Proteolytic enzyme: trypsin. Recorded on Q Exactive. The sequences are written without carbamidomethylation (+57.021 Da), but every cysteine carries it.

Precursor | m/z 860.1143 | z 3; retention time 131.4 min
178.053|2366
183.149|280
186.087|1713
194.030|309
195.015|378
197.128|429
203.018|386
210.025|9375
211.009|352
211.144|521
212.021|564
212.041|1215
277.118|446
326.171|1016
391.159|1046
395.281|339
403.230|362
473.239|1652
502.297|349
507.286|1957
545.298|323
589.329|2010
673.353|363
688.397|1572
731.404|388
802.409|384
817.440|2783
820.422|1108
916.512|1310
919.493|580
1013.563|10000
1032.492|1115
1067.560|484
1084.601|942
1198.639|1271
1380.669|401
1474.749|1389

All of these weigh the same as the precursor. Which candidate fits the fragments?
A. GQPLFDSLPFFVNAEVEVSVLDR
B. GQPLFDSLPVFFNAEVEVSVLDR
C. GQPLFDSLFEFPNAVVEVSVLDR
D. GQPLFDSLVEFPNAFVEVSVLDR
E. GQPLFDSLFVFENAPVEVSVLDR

(E)
Matching the b and y ions to the spectrum gives 7 for A, 7 for B, 7 for C, 8 for D and 13 for E.

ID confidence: 99%
Annotation: 403.230 (y3), 502.297 (y4), 589.329 (y5), 688.397 (y6), 817.440 (y7), 916.512 (y8), 1013.563 (y9), 507.286 (y9^2), 1084.601 (y10), 1198.639 (y11), 1474.749 (y13), 186.087 (b2), 1380.669 (b12), 1067.560 (y10-NH3), 183.149 (int. PL-CO), 197.128 (int. PV), 211.144 (int. PL), 277.118 (int. FE), 326.171 (int. PVE), 391.159 (int. FEN), 473.239 (int. PLFD), 673.353 (int. PLFDSL)